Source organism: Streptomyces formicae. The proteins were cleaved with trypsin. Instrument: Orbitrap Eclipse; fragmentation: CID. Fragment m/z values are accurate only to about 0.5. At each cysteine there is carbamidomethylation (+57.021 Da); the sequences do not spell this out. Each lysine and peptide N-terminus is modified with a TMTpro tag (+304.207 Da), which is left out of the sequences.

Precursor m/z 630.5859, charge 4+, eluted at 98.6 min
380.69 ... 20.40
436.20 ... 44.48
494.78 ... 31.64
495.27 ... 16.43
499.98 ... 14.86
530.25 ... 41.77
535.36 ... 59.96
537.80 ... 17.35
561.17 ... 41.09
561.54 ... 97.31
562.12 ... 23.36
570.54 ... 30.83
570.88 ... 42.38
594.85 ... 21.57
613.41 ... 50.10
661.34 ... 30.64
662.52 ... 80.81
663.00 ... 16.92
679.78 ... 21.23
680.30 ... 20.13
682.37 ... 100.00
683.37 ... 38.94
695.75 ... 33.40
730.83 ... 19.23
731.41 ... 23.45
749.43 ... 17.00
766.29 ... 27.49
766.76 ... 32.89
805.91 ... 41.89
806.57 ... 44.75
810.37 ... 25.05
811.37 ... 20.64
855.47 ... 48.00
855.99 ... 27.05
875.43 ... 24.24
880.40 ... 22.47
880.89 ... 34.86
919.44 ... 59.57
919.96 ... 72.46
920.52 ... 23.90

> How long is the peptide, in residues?
The peptide is 20 residues long.

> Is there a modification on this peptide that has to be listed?
No modifications to list.

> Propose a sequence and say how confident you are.
AADVVDLAEVAHDVQFVNFR
P(correct): 99%

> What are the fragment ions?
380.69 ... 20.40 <b5 2+>
436.20 ... 44.48 <y3>
494.78 ... 31.64 <unknown>
495.27 ... 16.43 <unknown>
499.98 ... 14.86 <unknown>
530.25 ... 41.77 <unknown>
535.36 ... 59.96 <y4>
537.80 ... 17.35 <unknown>
561.17 ... 41.09 <unknown>
561.54 ... 97.31 <unknown>
562.12 ... 23.36 <unknown>
570.54 ... 30.83 <unknown>
570.88 ... 42.38 <unknown>
594.85 ... 21.57 <unknown>
613.41 ... 50.10 <unknown>
661.34 ... 30.64 <b4>
662.52 ... 80.81 <unknown>
663.00 ... 16.92 <unknown>
679.78 ... 21.23 <b11 2+>
680.30 ... 20.13 <unknown>
682.37 ... 100.00 <y5>
683.37 ... 38.94 <y5 iso1>
695.75 ... 33.40 <unknown>
730.83 ... 19.23 <y12 2+>
731.41 ... 23.45 <unknown>
749.43 ... 17.00 <unknown>
766.29 ... 27.49 <unknown>
766.76 ... 32.89 <y13 2+>
805.91 ... 41.89 <b13 2+>
806.57 ... 44.75 <unknown>
810.37 ... 25.05 <y6>
811.37 ... 20.64 <unknown>
855.47 ... 48.00 <b14 2+>
855.99 ... 27.05 <unknown>
875.43 ... 24.24 <b6>
880.40 ... 22.47 <unknown>
880.89 ... 34.86 <y15 2+>
919.44 ... 59.57 <unknown>
919.96 ... 72.46 <b15 2+>
920.52 ... 23.90 <unknown>

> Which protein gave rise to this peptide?
Uncharacterized protein (KY5_6407c, A0A291QJ05), residues 417 to 436.

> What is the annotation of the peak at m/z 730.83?
m/z 730.83 is y12 2+: the last 12 residues (EVAHDVQFVNFR), charge 2+.